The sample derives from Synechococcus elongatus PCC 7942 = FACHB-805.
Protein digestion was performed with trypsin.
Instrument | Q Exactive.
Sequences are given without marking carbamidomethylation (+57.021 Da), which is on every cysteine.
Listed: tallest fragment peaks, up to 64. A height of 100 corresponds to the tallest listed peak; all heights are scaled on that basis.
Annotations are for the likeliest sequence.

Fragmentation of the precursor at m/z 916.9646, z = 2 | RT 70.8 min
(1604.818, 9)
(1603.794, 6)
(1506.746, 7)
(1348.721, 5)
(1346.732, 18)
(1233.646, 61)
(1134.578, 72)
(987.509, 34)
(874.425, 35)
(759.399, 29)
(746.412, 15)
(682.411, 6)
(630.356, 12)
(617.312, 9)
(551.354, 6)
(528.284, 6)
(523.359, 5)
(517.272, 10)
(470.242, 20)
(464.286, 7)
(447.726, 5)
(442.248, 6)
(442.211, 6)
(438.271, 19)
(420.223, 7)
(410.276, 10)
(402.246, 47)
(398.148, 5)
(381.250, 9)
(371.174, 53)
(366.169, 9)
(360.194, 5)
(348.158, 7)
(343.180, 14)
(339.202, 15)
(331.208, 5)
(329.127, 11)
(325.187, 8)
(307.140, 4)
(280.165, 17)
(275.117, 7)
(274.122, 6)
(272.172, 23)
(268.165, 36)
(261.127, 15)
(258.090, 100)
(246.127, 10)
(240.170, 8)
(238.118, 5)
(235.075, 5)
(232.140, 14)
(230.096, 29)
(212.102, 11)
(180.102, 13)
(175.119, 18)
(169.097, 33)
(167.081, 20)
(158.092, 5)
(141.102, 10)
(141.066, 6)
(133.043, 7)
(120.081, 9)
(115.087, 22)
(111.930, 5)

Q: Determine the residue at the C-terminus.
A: Arginine (R).

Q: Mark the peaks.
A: y(1) +R at 175.119 | y(2) +G at 232.140 | y(3) +V at 331.208 | y(4) +A at 402.246 | y(5) +D at 517.272 | y(6) +I at 630.356 | y(7) +E at 759.399 | y(8) +D at 874.425 | y(9) +I at 987.509 | y(10) +F at 1134.578 | y(11) +V at 1233.646 | y(12) +I at 1346.732 | y(1)-NH3 at 158.092 | b(2)-H2O at 141.066 | b(3)-H2O at 212.102 | int(APC) at 329.127 | int(PCI) at 371.174 | int(APCI) at 442.211 | int(PCIV) at 470.242 | int(PCIVF) at 617.312 | immonium F at 120.081 | immonium C(cam) at 133.043

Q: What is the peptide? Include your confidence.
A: ASAPCIVFIDEIDAVGR
Estimated probability: 0.99

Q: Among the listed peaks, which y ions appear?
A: y1, y2, y3, y4, y5, y6, y7, y8, y9, y10, y11 and y12.

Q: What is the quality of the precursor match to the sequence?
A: Compared with the calculated m/z (916.9642), the error amounts to +0.4 ppm.

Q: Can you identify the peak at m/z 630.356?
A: The annotation at m/z 630.356 is y(6), which stands for the last 6 residues (IDAVGR), charge 1+.

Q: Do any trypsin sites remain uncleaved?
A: The peptide contains none.